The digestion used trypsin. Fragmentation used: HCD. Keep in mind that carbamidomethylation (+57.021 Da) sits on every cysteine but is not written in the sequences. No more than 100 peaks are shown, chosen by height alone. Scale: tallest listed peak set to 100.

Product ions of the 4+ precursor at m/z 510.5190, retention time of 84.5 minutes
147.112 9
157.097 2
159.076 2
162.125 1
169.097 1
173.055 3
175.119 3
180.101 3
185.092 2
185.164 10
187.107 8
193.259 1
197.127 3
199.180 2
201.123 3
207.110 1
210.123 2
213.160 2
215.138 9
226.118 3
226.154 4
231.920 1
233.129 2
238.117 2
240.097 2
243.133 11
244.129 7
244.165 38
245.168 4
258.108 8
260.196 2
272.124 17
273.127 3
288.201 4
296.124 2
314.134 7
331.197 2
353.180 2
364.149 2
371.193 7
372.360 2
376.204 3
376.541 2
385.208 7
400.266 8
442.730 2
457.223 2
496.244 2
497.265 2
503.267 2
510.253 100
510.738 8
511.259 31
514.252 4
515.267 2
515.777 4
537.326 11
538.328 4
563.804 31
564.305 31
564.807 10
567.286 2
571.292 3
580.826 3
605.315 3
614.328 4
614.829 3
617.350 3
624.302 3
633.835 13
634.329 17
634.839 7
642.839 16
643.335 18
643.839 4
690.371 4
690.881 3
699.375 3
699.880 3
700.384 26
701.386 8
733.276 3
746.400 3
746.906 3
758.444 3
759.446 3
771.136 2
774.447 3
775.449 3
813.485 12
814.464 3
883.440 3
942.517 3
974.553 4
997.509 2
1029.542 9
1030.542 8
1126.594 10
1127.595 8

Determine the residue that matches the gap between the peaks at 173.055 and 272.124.
For a gap of 99.069, the match is valine (V), with residue mass 99.068.

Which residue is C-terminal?
Lysine, K.

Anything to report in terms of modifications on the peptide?
No modifications to list.

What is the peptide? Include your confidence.
DGVIEQIGTPSEIYHRPK (99%)

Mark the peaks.
147.112 y1, 157.097 int(GV), 159.076 int(GT), 173.055 b2, 185.092 int(PS), 185.164 int(VI-CO), 213.160 int(VI), 215.138 int(IE-CO), 226.154 y2-H2O, 240.097 int(EQ-H2O), 243.133 int(IE), 244.129 a3, 244.165 y2, 245.168 y2 M+1, 258.108 int(EQ), 272.124 b3, 273.127 b3 M+1, 296.124 int(PSE-H2O), 314.134 int(PSE), 353.180 int(IEQ-H2O), 371.193 int(IEQ), 376.204 y9^3, 376.541 y9^3 M+1, 385.208 b4, 400.266 y3, 496.244 b5-H2O, 514.252 b5, 537.326 y4, 538.328 y4 M+1, 563.804 y9^2, 564.305 y9^2 M+1, 564.807 y9^2 M+2, 605.315 y10-H2O^2, 614.328 y10^2, 614.829 y10^2 M+1, 624.302 b6-H2O, 633.835 y11-H2O^2, 634.329 y11-NH3^2, 642.839 y11^2, 643.335 y11^2 M+1, 643.839 y11^2 M+2, 690.371 y12-H2O^2, 699.375 y12^2, 699.880 y12^2 M+1, 700.384 y5, 701.386 y5 M+1, 813.485 y6, 942.517 y7, 1029.542 y8, 1030.542 y8 M+1, 1126.594 y9, 1127.595 y9 M+1

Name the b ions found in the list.
b2, b3, b4 and b5.

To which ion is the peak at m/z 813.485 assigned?
The peak at m/z 813.485 is assigned to y6, which represents the last 6 residues (IYHRPK), charge 1+.

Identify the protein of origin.
Histidinol phosphatase (B9G79_12615, A0A1Z3NA45, Bdellovibrio bacteriovorus), residues 209 to 226.

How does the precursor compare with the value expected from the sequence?
From the calculated m/z, 510.5194, an error of -0.7 ppm follows.